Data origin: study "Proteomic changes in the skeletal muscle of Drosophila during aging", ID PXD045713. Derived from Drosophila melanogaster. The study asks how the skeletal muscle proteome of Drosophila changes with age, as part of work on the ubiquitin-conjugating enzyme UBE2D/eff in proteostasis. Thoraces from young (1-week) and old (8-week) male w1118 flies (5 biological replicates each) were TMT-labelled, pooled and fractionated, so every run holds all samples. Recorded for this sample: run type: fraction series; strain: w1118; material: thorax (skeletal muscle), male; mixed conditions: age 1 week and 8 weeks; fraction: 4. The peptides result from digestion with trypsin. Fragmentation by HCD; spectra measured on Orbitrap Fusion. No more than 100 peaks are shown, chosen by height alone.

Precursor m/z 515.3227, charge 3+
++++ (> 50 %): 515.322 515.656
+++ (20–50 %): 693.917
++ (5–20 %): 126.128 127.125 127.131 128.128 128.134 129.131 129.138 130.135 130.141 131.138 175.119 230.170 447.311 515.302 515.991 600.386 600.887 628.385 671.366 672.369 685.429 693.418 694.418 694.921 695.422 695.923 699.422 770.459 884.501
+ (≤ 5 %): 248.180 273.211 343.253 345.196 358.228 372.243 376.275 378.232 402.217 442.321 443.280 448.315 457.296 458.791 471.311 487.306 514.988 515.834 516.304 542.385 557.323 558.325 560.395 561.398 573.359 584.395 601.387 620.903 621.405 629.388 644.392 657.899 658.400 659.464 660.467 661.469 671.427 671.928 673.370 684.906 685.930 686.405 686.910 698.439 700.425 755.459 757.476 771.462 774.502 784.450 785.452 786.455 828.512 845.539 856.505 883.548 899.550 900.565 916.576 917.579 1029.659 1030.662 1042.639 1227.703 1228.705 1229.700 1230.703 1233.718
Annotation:
- 175.119: y1
- 774.502: y4
- 845.539: y5
- 916.576: y6
- 458.791: y6^2
- 1029.659: y7
- 600.386: y9^2
- 345.196: b1
- 402.217: b2
- 628.385: b4
- 699.422: b5
- 770.459: b6
- 883.548: b7
- 620.903: b8^2
- 685.429: b9^2
- 644.392: y3-NH3
- 757.476: y4-NH3
- 828.512: y5-NH3
- 899.550: y6-NH3
- 487.306: a3
- 671.427: a5
- 515.322: precursor^3
- 542.385: int. ALK[+229.1629]
- 230.170: whole tag
- 126.128: reporter
- 127.125: reporter
- 127.131: reporter
- 128.128: reporter
- 128.134: reporter
- 129.131: reporter
- 129.138: reporter
- 130.135: reporter
- 130.141: reporter
- 131.138: reporter
- 515.656: precursor^3 isotope
- 515.991: precursor^3 2nd isotope
- 600.887: y9^2 isotope
- 601.387: y9^2 2nd isotope
- 621.405: b8^2 isotope
- 629.388: b4 isotope
- 685.930: b9^2 isotope
- 700.425: b5 isotope
- 771.462: b6 isotope
- 917.579: y6 isotope
- 1030.662: y7 isotope
Peptide: [+229.1629]-DGILAALK[+229.1629]ER (99%)
Modifications: a TMT 6/10/11-plex tag on the N-terminus and a TMT 6/10/11-plex tag on K8; Monoisotopic mass: 1542.9499 Da; Explained intensity: 64%; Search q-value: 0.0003; Source protein: alanine transaminase (Alat, Q9VYD9); Location: 459-468; Protein's organism: Drosophila melanogaster; Residues the ladder does not order: none